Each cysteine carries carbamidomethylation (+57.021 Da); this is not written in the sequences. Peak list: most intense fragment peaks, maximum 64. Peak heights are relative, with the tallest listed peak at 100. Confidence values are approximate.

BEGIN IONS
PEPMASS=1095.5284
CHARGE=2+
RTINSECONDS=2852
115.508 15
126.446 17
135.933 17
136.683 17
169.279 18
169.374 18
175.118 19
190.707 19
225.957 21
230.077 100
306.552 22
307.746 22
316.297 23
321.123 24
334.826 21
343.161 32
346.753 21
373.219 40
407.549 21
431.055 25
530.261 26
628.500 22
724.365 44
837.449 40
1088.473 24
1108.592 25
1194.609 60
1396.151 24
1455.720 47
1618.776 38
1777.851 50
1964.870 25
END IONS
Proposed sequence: DNIAGTYNFSNGVLSYTPTR, 90%
Mods: none | Intensity explained: 45% | Backbone bonds with an ion: 9 of 19 | Precursor neutral mass: 2189.042 Da | Order not shown by the fragments: D1-N2, A4-T6, N8-F9, S10-V13, S15-T17, P18-T19
Ion assignments: {"175.118": "y1 +R", "373.219": "y3 +PT", "724.365": "y6 +SYT", "837.449": "y7 +L", "1194.609": "y11", "1455.720": "y13 +NF", "1618.776": "y14 +Y", "230.077": "b2 +DN", "343.161": "b3 +I"}

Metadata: This sample is of Prevotella intermedia ATCC 25611 = DSM 20706 origin. Sample details: strain: ATCC 25611; medium: brain-heart infusion and tryptic soy broth with hemin, vitamin K and cysteine; time: 24 h growth. Proteins were cut into peptides with trypsin. The instrument in this experiment was Orbitrap Fusion Lumos.